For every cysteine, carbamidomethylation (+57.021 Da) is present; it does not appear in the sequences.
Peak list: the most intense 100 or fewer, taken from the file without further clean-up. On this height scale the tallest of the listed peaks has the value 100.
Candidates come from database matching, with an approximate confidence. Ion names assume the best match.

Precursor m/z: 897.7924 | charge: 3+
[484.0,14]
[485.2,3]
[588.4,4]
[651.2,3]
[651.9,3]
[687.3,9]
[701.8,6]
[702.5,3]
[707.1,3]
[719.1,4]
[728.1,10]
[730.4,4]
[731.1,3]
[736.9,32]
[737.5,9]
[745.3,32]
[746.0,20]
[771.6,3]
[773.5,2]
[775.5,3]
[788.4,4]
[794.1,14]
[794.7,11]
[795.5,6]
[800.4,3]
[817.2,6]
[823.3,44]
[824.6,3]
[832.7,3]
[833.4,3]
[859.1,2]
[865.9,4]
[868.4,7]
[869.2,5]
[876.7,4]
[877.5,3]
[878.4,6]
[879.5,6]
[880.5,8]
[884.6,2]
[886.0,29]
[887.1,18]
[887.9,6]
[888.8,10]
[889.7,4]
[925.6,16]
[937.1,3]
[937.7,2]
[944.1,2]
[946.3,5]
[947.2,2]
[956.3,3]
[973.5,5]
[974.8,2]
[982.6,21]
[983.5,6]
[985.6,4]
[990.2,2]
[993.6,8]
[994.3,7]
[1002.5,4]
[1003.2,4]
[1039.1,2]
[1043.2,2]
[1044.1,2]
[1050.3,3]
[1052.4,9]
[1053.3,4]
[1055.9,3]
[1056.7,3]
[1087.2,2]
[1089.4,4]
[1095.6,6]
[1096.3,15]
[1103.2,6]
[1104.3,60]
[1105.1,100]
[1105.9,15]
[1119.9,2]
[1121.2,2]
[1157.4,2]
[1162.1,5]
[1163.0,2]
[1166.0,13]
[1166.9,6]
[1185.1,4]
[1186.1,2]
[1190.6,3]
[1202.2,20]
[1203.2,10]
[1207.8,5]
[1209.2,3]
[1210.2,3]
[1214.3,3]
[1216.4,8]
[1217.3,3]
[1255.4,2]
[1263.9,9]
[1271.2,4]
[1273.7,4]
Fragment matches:
m/z 687.3: y_6
m/z 800.4: y_7
m/z 745.3: y_14(2+)
m/z 794.7: y_15(2+)
m/z 925.6: y_17(2+)
m/z 982.6: y_18(2+)
m/z 1104.3: y_20(2+)
m/z 736.9: y_20(3+)
m/z 794.1: y_22(3+)
m/z 823.3: y_23(3+)
m/z 484.0: b_5
m/z 728.1: b_7
m/z 956.3: b_9
m/z 1103.2: b_10
m/z 1202.2: b_11
m/z 1052.4: b_20(2+)
m/z 1166.0: b_22(2+)
m/z 1263.9: b_24-H2O(2+)
m/z 485.2: b_5 iso1
m/z 1203.2: b_11 iso1
ID: [-17.0265]-QLSGDPFNNFVSTNDKGSIVQVTIK
Confidence in the match: confident, 99%
PTMs: cyclisation to pyroglutamate on the N-terminus
Chemical formula: C119H187N31O40
Precursor error: +0.1 ppm
Cleavages seen: 12 of 24
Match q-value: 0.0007
Precursor neutral mass: 2690.355 Da

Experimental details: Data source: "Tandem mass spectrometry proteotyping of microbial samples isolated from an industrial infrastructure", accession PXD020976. Digestion protease: trypsin. Note that the instrument was LTQ Orbitrap. Expect fragment mass errors of up to 0.5 m/z.